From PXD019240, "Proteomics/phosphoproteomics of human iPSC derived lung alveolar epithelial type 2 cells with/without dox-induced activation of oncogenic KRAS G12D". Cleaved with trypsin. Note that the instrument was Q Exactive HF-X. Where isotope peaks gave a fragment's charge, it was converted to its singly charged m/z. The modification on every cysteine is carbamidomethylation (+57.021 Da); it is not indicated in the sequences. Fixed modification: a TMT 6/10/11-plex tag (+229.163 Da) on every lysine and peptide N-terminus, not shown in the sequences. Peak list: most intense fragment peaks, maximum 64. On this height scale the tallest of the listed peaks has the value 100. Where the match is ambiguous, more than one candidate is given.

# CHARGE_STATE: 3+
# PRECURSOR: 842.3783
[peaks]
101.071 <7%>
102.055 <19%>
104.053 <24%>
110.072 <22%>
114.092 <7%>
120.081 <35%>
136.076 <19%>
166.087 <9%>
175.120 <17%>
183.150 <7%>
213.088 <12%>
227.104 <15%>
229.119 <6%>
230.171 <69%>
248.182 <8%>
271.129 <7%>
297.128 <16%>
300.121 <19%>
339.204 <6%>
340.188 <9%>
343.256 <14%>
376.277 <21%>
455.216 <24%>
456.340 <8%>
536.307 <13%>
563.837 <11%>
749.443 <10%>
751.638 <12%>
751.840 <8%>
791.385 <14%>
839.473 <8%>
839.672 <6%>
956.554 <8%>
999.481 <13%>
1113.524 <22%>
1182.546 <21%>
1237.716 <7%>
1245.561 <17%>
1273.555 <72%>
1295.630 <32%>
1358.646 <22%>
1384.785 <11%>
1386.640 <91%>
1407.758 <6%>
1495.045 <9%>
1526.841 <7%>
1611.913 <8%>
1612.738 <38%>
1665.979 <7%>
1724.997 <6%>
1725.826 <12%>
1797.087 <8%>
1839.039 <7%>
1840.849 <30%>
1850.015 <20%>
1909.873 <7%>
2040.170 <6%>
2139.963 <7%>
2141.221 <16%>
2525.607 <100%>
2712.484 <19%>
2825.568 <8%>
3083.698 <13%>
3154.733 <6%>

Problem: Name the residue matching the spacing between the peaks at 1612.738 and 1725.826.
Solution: It works out to 113.088, which fits leucine or isoleucine (L/I) (residue mass 113.084).

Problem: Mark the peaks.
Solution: {"1386.640": "b(10)", "1273.555": "b(9)", "230.171": "tag ion", "1612.738": "b(12)", "120.081": "imm(F)", "1840.849": "b(14)", "104.053": "imm(M)", "455.216": "internal-PELD", "110.072": "imm(H)", "1113.524": "b(8)", "1358.646": "a(10)", "102.055": "imm(E)", "1245.561": "a(9)", "297.128": "y(2)", "791.385": "b(5)", "999.481": "b(7)", "1725.826": "b(13)", "166.087": "y(1)", "340.188": "internal-IPE", "2139.963": "b(17)-H2O", "1909.873": "b(15)-H2O"}

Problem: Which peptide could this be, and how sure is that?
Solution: VSMEDAHNCIPELDSETAMF
Probability: 0.99

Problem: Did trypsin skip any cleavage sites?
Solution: Missed sites: 0.

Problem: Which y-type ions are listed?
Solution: y1 and y2.

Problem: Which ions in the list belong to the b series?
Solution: b5, b7, b8, b9, b10, b12, b13 and b14.